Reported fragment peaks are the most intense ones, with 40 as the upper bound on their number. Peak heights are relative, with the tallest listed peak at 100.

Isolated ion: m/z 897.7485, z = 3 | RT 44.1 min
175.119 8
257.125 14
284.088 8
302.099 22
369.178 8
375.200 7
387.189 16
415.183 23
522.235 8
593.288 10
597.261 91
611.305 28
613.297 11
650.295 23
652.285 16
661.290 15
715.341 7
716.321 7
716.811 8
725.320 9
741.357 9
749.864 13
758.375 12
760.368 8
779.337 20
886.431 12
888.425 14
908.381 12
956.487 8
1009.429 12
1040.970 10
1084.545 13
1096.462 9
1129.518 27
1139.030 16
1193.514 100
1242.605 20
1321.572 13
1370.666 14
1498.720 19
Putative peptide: EGDLPVFQDQIQQPSTEEGAM[Oxidation]AER
Estimated confidence: 0.99
Competing matches: none found
Elemental formula: C112H175N31O44S; Monoisotopic mass: 2690.2130 Da; Bonds covered: 17 of 23; Protein match: Coiled-coil domain-containing protein 40 (CCDC40, Q4G0X9); Organism: Homo sapiens; Precursor neutral mass: 2690.224 Da; Order not fixed by the main ion series: E1-D3, P5-V6, D9-Q10, G19-A20, A22-E23
Interpreted peaks: 175.12 y1 | 375.20 y3 | 522.24 y4 | 650.30 y6 | 779.34 y7 | 908.38 y8 | 1009.43 y9 | 1096.46 y10 | 1193.51 y11 | 597.26 y11^2 | 1321.57 y12 | 661.29 y12^2 | 725.32 y13^2 | 1040.97 y18^2 | 1139.03 y20^2 | 302.10 b3 | 415.18 b4 | 611.31 b6 | 758.38 b7 | 886.43 b8 | 1129.52 b10 | 1242.61 b11 | 1370.67 b12 | 1498.72 b13 | 715.34 y7-64 | 652.29 y12-18^2 | 716.32 y13-18^2 | 716.81 y13-17^2 | 284.09 b3-18 | 387.19 a4 | 257.13 int QQ

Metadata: This one is from Homo sapiens. Cleaved with trypsin. These are HCD spectra.